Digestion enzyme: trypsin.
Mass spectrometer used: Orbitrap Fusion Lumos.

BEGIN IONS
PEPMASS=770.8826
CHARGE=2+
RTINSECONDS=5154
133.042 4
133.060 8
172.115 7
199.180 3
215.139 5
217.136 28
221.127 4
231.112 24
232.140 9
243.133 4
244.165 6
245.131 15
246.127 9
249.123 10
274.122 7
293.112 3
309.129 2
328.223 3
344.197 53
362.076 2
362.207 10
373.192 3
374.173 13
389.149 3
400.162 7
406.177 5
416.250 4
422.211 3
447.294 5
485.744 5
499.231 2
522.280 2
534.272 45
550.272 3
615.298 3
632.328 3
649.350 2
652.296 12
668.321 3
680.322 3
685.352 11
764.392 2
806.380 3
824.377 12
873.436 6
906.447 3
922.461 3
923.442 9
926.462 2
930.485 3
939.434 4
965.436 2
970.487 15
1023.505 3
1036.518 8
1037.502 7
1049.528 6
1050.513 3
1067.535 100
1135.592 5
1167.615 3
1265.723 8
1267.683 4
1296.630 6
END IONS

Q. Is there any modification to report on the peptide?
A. Yes (carbamidomethylation on C11).

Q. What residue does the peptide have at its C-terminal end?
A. That is asparagine (N).

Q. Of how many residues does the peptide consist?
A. 13 amino acid residues.

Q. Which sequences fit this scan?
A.
* MLELQNGHIVC[+57.0215]LN (prob. 99%)

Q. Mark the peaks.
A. 133.042 = Imm-C(cam) | 133.060 = y1 | 217.136 = a2 | 245.131 = b2 | 374.173 = b3 | 389.149 = y3-NH3 | 406.177 = y3 | 923.442 = b8 | 926.462 = y8 | 1036.518 = b9 | 1037.502 = y9-NH3 | 1135.592 = b10 | 1167.615 = y10 | 1296.630 = y11

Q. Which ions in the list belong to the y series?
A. y1, y3, y8, y10 and y11.

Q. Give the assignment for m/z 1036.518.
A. The ion b9 accounts for m/z 1036.518: the first 9 residues (MLELQNGHI), charge 1+.

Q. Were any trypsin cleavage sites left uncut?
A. Zero.

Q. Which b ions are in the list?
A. b2, b3, b8, b9 and b10.